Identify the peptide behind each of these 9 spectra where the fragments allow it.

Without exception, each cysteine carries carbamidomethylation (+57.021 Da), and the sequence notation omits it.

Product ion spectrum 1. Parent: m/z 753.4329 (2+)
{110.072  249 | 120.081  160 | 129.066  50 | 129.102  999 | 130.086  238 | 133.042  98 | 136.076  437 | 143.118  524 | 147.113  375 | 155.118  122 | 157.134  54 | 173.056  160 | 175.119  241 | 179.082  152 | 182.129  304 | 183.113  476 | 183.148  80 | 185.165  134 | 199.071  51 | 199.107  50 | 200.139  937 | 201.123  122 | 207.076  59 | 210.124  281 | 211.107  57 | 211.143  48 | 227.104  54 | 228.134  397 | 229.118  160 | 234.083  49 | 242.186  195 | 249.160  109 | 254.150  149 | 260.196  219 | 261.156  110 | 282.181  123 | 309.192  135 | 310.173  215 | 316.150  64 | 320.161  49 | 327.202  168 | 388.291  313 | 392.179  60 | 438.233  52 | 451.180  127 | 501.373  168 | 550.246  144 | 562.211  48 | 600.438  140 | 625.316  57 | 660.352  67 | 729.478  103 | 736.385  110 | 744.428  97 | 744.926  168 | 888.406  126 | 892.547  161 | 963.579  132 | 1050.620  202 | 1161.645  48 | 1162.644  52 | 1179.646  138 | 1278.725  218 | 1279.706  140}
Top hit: QVVESAYEVIKLK, 0.99
PTMs: none
Observed mass: 1504.851 Da
Matched peaks:
* 147.113 = y1 +K
* 260.196 = y2 +L
* 388.291 = y3 +K
* 501.373 = y4 +I
* 600.438 = y5 +V
* 729.478 = y6 +E
* 892.547 = y7 +Y
* 963.579 = y8 +A
* 1050.620 = y9 +S
* 1179.646 = y10 +E
* 1278.725 = y11 +V
* 228.134 = b2 +QV
* 327.202 = b3 +V
* 129.102 = y1-H2O
* 130.086 = y1-NH3
* 242.186 = y2-H2O
* 1161.645 = y10-H2O
* 1162.644 = y10-NH3
* 210.124 = b2-H2O
* 211.107 = b2-NH3
* 309.192 = b3-H2O
* 310.173 = b3-NH3
* 438.233 = b4-H2O
* 888.406 = b8-H2O
* 200.139 = a2
* 744.428 = p-H2O++
* 744.926 = p-NH3++
* 201.123 = VE-CO internal
* 229.118 = VE internal
* 316.150 = VES internal
* 392.179 = YEV internal
* 451.180 = ESAY internal
* 136.076 = Y immonium

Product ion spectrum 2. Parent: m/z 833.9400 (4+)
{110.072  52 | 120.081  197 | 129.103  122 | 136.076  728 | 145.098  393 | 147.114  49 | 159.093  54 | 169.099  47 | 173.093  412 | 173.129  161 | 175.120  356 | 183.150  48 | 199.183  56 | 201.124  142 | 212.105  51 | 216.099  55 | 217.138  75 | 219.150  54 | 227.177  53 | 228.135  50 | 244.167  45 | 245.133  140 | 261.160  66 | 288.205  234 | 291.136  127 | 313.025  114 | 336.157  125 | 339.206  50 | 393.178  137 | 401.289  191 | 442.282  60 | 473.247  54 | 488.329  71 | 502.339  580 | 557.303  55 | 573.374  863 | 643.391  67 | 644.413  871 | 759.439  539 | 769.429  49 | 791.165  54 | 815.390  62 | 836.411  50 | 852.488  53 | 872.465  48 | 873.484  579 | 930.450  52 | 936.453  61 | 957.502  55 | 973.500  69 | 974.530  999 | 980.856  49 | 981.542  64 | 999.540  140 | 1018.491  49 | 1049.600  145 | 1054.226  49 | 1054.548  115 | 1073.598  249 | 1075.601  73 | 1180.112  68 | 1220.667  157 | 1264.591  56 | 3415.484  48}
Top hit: TAYGPNGMNKMVIN[+0.9840]HLEKLFVTNDAATILR, 0.50; or TAYGPN[+0.9840]GMNKMVINHLEKLFVTNDAATILR, 0.35; or TAYGPNGMN[+0.9840]KMVINHLEKLFVTNDAATILR, 0.05
Observed mass: 3331.731 Da
Matched peaks for the first candidate:
* 175.120 = y1 +R
* 288.205 = y2 +L
* 401.289 = y3 +I
* 502.339 = y4 +T
* 573.374 = y5 +A
* 644.413 = y6 +A
* 759.439 = y7 +D
* 873.484 = y8 +N
* 974.530 = y9 +T
* 1073.598 = y10 +V
* 1220.667 = y11 +F
* 852.488 = y15++
* 980.856 = y26+++
* 1054.226 = y28+++ +YG
* 173.093 = b2 +TA
* 336.157 = b3 +Y
* 393.178 = b4 +G
* 1264.591 = b12
* 815.390 = b15++ +IN[+0.9840]H
* 936.453 = b17++ +LE
* 1180.112 = b21++
* 957.502 = y9-NH3
* 1075.601 = y19-H2O++
* 145.098 = a2
* 173.129 = VT-CO internal
* 199.183 = IL-CO internal
* 201.124 = VT internal
* 212.105 = PN internal
* 216.099 = TN internal
* 227.177 = IL internal
* 261.160 = LF internal
* 488.329 = KLFV internal
* 110.072 = H immonium
* 120.081 = F immonium
* 136.076 = Y immonium

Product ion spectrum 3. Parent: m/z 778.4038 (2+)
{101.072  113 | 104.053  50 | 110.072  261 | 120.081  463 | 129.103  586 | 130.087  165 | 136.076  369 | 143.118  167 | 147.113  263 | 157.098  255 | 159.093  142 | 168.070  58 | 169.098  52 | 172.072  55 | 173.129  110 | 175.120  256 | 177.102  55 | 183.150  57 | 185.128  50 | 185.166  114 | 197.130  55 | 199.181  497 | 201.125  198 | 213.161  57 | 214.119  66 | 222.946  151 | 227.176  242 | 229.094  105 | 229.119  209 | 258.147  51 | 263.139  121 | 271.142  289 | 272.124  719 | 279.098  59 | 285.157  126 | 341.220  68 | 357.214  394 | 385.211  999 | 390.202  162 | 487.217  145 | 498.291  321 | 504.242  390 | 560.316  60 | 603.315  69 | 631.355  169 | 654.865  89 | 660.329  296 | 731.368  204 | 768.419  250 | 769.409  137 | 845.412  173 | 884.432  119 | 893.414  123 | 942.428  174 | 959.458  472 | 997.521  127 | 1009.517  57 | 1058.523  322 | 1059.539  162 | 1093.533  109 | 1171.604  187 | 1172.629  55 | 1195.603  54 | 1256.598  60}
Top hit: [+43.0058]-LDILVNNAGVNNEK, 0.90
PTMs: carbamylation on the N-terminus
Observed mass: 1554.793 Da
Matched peaks:
* 147.113 = y1 +K
* 390.202 = y3 +NE
* 504.242 = y4 +N
* 603.315 = y5 +V
* 660.329 = y6 +G
* 731.368 = y7 +A
* 845.412 = y8 +N
* 959.458 = y9 +N
* 1058.523 = y10 +V
* 1171.604 = y11 +L
* 157.098 = b1 +[+43.0058]-L
* 272.124 = b2 +D
* 385.211 = b3 +I
* 498.291 = b4 +L
* 130.087 = y1-NH3
* 258.147 = y2-H2O
* 487.217 = y4-NH3
* 942.428 = y9-NH3
* 129.103 = a1
* 357.214 = a3
* 769.409 = p-H2O++
* 185.166 = LV-CO internal
* 199.181 = IL-CO internal
* 201.125 = DI-CO internal
* 213.161 = LV internal
* 214.119 = VN internal
* 227.176 = IL internal
* 229.094 = NN internal
* 229.119 = DI internal
* 271.142 = GVN internal

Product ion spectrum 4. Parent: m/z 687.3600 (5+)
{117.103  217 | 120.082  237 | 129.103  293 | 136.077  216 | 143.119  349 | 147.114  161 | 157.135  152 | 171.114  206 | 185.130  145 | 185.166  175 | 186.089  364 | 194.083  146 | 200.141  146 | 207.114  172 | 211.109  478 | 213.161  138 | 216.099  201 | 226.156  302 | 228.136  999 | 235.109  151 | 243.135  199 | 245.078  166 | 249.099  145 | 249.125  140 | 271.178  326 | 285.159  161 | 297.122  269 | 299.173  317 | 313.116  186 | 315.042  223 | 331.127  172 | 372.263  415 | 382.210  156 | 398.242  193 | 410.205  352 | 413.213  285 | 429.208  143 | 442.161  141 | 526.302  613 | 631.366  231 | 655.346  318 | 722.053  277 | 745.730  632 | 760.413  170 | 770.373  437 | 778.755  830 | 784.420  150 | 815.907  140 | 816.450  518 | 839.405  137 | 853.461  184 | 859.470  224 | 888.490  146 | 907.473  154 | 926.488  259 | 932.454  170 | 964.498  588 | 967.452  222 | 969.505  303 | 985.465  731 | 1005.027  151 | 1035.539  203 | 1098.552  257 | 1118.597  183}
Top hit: VQGGALEDSQLVAGVAFKKTFSYAGFEMQPKK at M+1, 0.90
PTMs: none
Observed mass: 3431.764 Da (M+1 peak)
Matched peaks:
* 147.114 = y1 +K
* 372.263 = y3 +PK
* 631.366 = y5 +MQ
* 760.413 = y6 +E
* 907.473 = y7 +F
* 964.498 = y8 +G
* 1035.539 = y9 +A
* 722.053 = y19+++
* 745.730 = y20+++ +A
* 778.755 = y21+++ +V
* 816.450 = y22+++ +L
* 926.488 = y25+++ +DSQ
* 969.505 = y26+++ +E
* 228.136 = b2 +VQ
* 285.159 = b3 +G
* 413.213 = b5 +GA
* 526.302 = b6 +L
* 655.346 = b7 +E
* 770.373 = b8 +D
* 985.465 = b10 +SQ
* 1098.552 = b11 +L
* 129.103 = y1-H2O
* 211.109 = b2-NH3
* 839.405 = b9-H2O
* 967.452 = b10-H2O
* 200.141 = a2
* 143.119 = VA-CO internal
* 157.135 = AL-CO internal
* 171.114 = VA internal
* 185.130 = AL internal
* 185.166 = LV-CO internal
* 186.089 = QG internal
* 207.114 = FS-CO internal
* 213.161 = LV internal
* 216.099 = SQ internal
* 226.156 = PK internal
* 235.109 = FS internal
* 243.135 = LE internal
* 245.078 = ED internal
* 249.125 = TF internal
* 299.173 = GGAL internal
* 313.116 = DSQ-H2O internal
* 331.127 = DSQ internal
* 120.082 = F immonium
* 136.077 = Y immonium

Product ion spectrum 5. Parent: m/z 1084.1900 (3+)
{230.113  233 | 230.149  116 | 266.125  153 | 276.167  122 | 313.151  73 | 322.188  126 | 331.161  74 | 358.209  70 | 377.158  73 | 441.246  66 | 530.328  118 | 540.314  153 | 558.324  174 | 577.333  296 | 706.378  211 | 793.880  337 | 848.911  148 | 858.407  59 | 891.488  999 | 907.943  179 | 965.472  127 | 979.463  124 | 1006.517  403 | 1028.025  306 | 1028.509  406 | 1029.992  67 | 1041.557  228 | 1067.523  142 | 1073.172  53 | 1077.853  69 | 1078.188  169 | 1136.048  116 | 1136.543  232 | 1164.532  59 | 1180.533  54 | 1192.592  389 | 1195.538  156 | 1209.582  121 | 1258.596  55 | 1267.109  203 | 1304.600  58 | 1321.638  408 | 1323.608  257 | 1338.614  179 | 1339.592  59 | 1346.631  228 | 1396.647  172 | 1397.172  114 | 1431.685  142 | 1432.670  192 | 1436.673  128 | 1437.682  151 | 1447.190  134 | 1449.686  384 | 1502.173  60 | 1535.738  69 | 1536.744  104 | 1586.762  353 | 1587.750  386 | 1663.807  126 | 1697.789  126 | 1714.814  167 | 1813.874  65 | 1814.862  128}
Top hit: KTQTVCNFTDGALVQ[+0.9840]HQEWDGKESTITR, 0.95
PTMs: deamidation on Q15
Observed mass: 3249.548 Da
Matched peaks:
* 276.167 = y2 +TR
* 577.333 = y5 +STI
* 706.378 = y6 +E
* 891.488 = y8 +GK
* 1006.517 = y9 +D
* 1192.592 = y10 +W
* 1321.638 = y11 +E
* 1449.686 = y12 +Q
* 1586.762 = y13 +H
* 793.880 = y13++
* 858.407 = y14++ +Q[+0.9840]
* 1814.862 = y15 +V
* 907.943 = y15++
* 1028.509 = y18++ +GAL
* 1136.543 = y20++ +TD
* 1267.109 = y22++ +NF
* 1396.647 = y24++ +VC
* 1447.190 = y25++ +T
* 230.149 = b2 +KT
* 358.209 = b3 +Q
* 558.324 = b5 +TV
* 979.463 = b8 +CNF
* 1195.538 = b10 +TD
* 1323.608 = b12 +GA
* 1436.673 = b13 +L
* 1535.738 = b14 +V
* 965.472 = b17++ +Q[+0.9840]HQ
* 1029.992 = b18++ +E
* 1180.533 = b20++ +WD
* 1304.600 = y11-NH3
* 1431.685 = y12-H2O
* 1432.670 = y12-NH3
* 1697.789 = y14-H2O
* 1258.596 = y22-NH3++
* 1338.614 = y23-NH3++
* 1502.173 = y26-H2O++
* 441.246 = b4-H2O
* 540.314 = b5-H2O
* 530.328 = a5
* 1078.188 = p-H2O+++
* 230.113 = TQ internal
* 266.125 = HQ internal
* 313.151 = TQT-H2O internal
* 331.161 = TQT internal
* 1437.682 = b13 M+1
* 1536.744 = b14 M+1

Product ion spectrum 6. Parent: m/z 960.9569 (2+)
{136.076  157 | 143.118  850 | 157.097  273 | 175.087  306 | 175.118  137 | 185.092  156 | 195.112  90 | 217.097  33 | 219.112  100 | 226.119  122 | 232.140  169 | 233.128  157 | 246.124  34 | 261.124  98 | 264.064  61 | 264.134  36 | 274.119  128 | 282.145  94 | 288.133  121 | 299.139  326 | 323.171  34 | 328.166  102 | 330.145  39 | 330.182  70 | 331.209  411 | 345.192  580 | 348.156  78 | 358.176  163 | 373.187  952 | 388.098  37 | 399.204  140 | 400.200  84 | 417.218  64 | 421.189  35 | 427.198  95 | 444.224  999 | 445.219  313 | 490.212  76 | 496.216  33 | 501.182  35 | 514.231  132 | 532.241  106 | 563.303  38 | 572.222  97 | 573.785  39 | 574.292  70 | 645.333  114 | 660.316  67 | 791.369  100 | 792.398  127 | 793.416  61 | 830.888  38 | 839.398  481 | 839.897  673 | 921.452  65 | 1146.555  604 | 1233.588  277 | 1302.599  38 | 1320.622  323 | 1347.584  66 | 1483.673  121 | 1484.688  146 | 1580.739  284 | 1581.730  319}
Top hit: [+43.0058]-LSPPYSSPQEFAQDVGR, 0.99
PTMs: carbamylation on the N-terminus
Observed mass: 1919.899 Da
Matched peaks:
* 175.118 = y1 +R
* 232.140 = y2 +G
* 331.209 = y3 +V
* 574.292 = y5 +QD
* 645.333 = y6 +A
* 792.398 = y7 +F
* 921.452 = y8 +E
* 1146.555 = y10 +PQ
* 573.785 = y10++
* 1233.588 = y11 +S
* 1320.622 = y12 +S
* 1483.673 = y13 +Y
* 1580.739 = y14 +P
* 839.398 = y15++ +P
* 157.097 = b1 +[+43.0058]-L
* 1302.599 = y12-H2O
* 830.888 = y15-NH3++
* 226.119 = b2-H2O
* 323.171 = b3-H2O
* 264.134 = SPP-H2O internal
* 282.145 = SPP internal
* 330.145 = PYS-H2O internal
* 348.156 = PYS internal
* 358.176 = PPY internal
* 532.241 = PPYSS internal
* 136.076 = Y immonium
* 839.897 = y15++ M+1
* 1484.688 = y13 M+1
* 1581.730 = y14 M+1

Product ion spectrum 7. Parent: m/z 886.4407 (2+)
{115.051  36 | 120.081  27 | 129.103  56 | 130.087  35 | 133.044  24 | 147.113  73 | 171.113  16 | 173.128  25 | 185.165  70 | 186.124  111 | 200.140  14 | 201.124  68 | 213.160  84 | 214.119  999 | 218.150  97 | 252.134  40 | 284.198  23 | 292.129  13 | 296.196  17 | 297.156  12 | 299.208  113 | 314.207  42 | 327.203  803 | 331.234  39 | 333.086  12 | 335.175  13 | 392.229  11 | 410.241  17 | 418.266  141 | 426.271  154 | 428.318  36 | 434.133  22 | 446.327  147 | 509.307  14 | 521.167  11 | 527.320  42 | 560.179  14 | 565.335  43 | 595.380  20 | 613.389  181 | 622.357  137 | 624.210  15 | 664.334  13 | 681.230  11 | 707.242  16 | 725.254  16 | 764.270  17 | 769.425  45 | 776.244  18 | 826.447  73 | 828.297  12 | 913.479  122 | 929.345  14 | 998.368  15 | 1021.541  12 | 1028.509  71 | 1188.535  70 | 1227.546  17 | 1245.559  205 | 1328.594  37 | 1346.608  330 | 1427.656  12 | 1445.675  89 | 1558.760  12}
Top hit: [+43.0058]-AVLVTGCDSGFGFSLAK, 0.99
PTMs: carbamylation on the N-terminus
Observed mass: 1770.867 Da
Matched peaks:
* 147.113 = y1 +K
* 218.150 = y2 +A
* 331.234 = y3 +L
* 418.266 = y4 +S
* 565.335 = y5 +F
* 622.357 = y6 +G
* 769.425 = y7 +F
* 826.447 = y8 +G
* 913.479 = y9 +S
* 1028.509 = y10 +D
* 1188.535 = y11 +C
* 1245.559 = y12 +G
* 1346.608 = y13 +T
* 1445.675 = y14 +V
* 1558.760 = y15 +L
* 115.051 = b1 +[+43.0058]-A
* 214.119 = b2 +V
* 327.203 = b3 +L
* 426.271 = b4 +V
* 527.320 = b5 +T
* 129.103 = y1-H2O
* 130.087 = y1-NH3
* 200.140 = y2-H2O
* 201.124 = y2-NH3
* 314.207 = y3-NH3
* 1227.546 = y12-H2O
* 1328.594 = y13-H2O
* 1427.656 = y14-H2O
* 509.307 = b5-H2O
* 186.124 = a2
* 299.208 = a3
* 185.165 = VL-CO internal
* 213.160 = VL internal
* 292.129 = SGF internal
* 333.086 = GCD internal
* 434.133 = TGCD internal
* 120.081 = F immonium
* 133.044 = C(cam) immonium

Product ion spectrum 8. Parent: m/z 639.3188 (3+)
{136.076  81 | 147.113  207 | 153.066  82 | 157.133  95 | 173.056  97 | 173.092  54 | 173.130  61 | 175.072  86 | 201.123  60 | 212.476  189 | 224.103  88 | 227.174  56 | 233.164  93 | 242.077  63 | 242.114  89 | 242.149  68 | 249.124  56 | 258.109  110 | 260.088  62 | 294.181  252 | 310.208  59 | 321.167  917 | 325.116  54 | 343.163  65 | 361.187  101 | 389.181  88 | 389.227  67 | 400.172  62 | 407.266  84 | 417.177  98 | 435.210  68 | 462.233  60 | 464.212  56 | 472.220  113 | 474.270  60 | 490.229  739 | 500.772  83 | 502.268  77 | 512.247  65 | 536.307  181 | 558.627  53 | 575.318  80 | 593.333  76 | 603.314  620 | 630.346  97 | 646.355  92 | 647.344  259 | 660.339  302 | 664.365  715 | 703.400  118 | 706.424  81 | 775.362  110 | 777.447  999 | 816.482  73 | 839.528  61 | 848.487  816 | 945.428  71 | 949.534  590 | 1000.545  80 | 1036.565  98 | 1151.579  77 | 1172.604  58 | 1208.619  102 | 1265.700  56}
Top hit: [+42.0106]-M[+15.9949]SATFIGNSTAIQELFK, 0.99
PTMs: acetylation on the N-terminus and oxidation on M1
Observed mass: 1914.935 Da
Matched peaks:
* 147.113 = y1 +K
* 294.181 = y2 +F
* 407.266 = y3 +L
* 536.307 = y4 +E
* 664.365 = y5 +Q
* 777.447 = y6 +I
* 389.227 = y6++
* 848.487 = y7 +A
* 949.534 = y8 +T
* 1036.565 = y9 +S
* 646.355 = y5-H2O
* 647.344 = y5-NH3
* 173.092 = AT internal
* 242.149 = IQ internal
* 249.124 = TF internal
* 258.109 = QE internal

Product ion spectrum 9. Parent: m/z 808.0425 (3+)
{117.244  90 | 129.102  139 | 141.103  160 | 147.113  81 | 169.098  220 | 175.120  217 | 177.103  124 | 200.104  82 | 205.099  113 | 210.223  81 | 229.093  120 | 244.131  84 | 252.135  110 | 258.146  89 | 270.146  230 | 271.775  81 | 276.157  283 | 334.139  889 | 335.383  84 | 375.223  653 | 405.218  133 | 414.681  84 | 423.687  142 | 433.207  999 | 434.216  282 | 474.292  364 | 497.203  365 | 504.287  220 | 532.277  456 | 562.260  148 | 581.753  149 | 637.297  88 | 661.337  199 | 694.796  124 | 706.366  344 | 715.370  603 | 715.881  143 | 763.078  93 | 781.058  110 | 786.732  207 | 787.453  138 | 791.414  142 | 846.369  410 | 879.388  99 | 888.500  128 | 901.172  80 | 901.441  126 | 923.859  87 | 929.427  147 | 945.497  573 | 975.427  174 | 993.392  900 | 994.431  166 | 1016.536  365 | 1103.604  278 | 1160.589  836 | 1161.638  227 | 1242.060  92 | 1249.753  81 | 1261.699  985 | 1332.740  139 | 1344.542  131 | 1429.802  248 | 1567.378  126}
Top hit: NNDKTDTGM[+15.9949]PATGSAGTQEELLR, 0.90
PTMs: oxidation on M9
Observed mass: 2421.106 Da
Matched peaks:
* 175.120 = y1 +R
* 945.497 = y8
* 1016.536 = y9 +A
* 1160.589 = y11 +GS
* 715.370 = y14++ +PAT
* 229.093 = b2 +NN
* 846.369 = b8
* 423.687 = b8++
* 993.392 = b9 +M[+15.9949]
* 497.203 = b9++
* 706.366 = y14-H2O++
* 414.681 = b8-H2O++
* 694.796 = b14-H2O++
* 252.135 = PAT-H2O internal
* 270.146 = PAT internal

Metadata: Source organism: Homo sapiens. The digesting enzyme was trypsin. Which fragmentation method? HCD.